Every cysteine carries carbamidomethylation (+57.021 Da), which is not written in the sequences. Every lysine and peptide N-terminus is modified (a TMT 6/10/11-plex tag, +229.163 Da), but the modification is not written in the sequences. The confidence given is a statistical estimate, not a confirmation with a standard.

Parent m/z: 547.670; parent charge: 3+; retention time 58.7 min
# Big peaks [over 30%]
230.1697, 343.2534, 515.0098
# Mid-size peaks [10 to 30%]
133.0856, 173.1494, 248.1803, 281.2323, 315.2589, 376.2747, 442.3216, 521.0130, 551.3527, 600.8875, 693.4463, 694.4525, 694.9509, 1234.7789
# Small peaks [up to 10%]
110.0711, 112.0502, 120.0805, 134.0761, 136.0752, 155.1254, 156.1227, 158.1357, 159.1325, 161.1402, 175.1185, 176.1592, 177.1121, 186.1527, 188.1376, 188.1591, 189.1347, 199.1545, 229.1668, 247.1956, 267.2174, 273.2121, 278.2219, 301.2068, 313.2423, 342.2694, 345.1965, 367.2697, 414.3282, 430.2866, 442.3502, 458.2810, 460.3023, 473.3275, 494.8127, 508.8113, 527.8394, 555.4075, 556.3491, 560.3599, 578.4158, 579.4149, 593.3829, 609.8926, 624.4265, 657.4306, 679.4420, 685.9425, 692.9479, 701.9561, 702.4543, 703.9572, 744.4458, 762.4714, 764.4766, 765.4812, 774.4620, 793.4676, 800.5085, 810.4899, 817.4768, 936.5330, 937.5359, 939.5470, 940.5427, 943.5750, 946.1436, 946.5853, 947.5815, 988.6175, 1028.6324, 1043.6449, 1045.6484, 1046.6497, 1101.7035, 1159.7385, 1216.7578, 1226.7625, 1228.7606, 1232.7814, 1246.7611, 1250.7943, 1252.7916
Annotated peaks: 230.17 (whole tag), 315.26 (a1), 343.25 (b1), 367.27 (y2^2+), 376.27 (y1), 414.33 (a2), 442.32 (b2), 460.30 (y4^2+), 494.81 (y5-H3PO4^2+), 515.01 (precursor-H3PO4^3+), 551.35 (y6-H3PO4^2+), 555.41 (b3), 600.89 (y7-H3PO4^2+), 624.43 (b4-H3PO4), 810.49 (b6-H3PO4), 988.62 (y5-H3PO4), 1101.70 (y6-H3PO4)
Matches:
  LVLS[+79.9663]GEKK (prob. 0.99)
Elemental formula: C63[13C]12H133N13[15N]3O21P; Share of listed intensity explained: 42%; Bonds covered: 6 of 7; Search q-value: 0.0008; Protein: Eukaryotic translation initiation factor 4 gamma 3 (EIF4G3, O43432); Protein positions: 237-244; Taxon: Homo sapiens

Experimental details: Derived from Homo sapiens. The protease here was trypsin. The data come from Q Exactive.